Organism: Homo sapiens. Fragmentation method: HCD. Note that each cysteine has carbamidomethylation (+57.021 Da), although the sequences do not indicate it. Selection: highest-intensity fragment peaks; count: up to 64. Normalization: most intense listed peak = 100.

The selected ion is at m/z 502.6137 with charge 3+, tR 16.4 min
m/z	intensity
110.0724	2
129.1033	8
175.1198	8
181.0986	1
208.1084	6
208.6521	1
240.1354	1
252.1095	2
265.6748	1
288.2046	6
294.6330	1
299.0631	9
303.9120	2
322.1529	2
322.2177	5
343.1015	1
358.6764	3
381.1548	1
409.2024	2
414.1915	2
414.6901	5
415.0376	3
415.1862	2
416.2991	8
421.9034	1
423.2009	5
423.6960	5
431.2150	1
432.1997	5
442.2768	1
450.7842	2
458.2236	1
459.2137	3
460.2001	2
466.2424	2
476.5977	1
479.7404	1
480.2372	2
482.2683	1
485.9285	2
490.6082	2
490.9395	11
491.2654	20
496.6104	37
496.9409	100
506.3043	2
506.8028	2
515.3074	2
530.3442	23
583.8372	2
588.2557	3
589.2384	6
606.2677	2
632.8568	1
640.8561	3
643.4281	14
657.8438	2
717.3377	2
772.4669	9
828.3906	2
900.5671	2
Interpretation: QPNHEKELNKIR
ID confidence: 99%
Precursor error: +5.5 ppm; Explained intensity: 77%; Bonds covered: 10 of 11; Source protein: Deuterosome assembly protein 1 (DEUP1, Q05D60); Observed mass: 1504.819 Da; Residues whose order the peaks leave open: Q1-P2
Marked peaks: 496.9409: parent-17^3+; 496.6104: parent-18^3+; 530.3442: y4; 643.4281: y5; 772.4669: y6; 416.2991: y3; 175.1198: y1; 208.1084: b2-18; 288.2046: y2; 589.2384: b5-17; 423.2009: b7-18^2+; 322.2177: y5^2+; 423.6960: b7-17^2+; 432.1997: b7^2+; 459.2137: b4-18; 588.2557: b5-18; 640.8561: y10^2+; 358.6764: b6-18^2+; 515.3074: y8^2+; 110.0724: imm H; 252.1095: internal NH; 480.2372: b8-17^2+; 717.3377: b6-17; 460.2001: b4-17; 606.2677: b5; 450.7842: y7^2+; 900.5671: y7; 506.8028: y8-17^2+; 583.8372: y9^2+; 322.1529: b3-18; 657.8438: b11-17^2+; 506.3043: y8-18^2+; 294.6330: b5-18^2+; 479.7404: b8-18^2+; 442.2768: y7-17^2+; 381.1548: internal NHE; 265.6748: y4^2+; 208.6521: y3^2+